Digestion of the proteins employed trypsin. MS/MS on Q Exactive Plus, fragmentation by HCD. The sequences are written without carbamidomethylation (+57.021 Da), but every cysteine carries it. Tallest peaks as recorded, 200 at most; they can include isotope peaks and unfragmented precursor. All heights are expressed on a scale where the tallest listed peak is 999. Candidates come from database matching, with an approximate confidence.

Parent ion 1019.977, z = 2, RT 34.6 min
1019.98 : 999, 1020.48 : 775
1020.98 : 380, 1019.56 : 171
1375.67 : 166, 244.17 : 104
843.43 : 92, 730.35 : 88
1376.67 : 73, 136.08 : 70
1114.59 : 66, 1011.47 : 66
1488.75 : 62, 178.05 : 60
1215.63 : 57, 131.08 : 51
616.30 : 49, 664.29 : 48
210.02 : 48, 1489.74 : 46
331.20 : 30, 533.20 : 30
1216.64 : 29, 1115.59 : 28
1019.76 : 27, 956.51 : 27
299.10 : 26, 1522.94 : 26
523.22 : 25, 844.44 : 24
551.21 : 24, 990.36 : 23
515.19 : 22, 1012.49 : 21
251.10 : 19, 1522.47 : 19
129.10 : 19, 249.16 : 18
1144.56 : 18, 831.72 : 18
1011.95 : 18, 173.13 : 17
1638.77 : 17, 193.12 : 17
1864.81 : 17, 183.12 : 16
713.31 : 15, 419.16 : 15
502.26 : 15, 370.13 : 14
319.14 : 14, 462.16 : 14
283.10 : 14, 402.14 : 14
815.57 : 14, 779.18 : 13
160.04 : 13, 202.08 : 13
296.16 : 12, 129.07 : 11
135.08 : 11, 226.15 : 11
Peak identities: y2 = 244.17, y3 = 331.20, y5 = 502.26, y6 = 616.30, y7 = 730.35, y8 = 843.43, y9 = 956.51, y11 = 1114.59, y12 = 1215.63, y13 = 1375.67, y14 = 1488.75, b6 = 551.21, b7 = 664.29, y1-18 = 129.10, y2-18 = 226.15, y7-17 = 713.31, b4-18 = 283.10, b5-18 = 370.13, b6-18 = 533.20, a6 = 523.22, prec-17^2 = 1011.47, prec^2 = 1019.98, int. NS = 202.08, int. SY = 251.10, imm. Y = 136.08, y8 iso1 = 844.44, prec^2 iso1 = 1020.48, prec^2 iso2 = 1020.98, y11 iso1 = 1115.59, y12 iso1 = 1216.64, y13 iso1 = 1376.67, y14 iso1 = 1489.74
Best hit: ADGGSYICTGTLLNNGNSPK (confidence 0.99)
Explained intensity: 82%; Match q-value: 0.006; Measured neutral mass: 2037.939 Da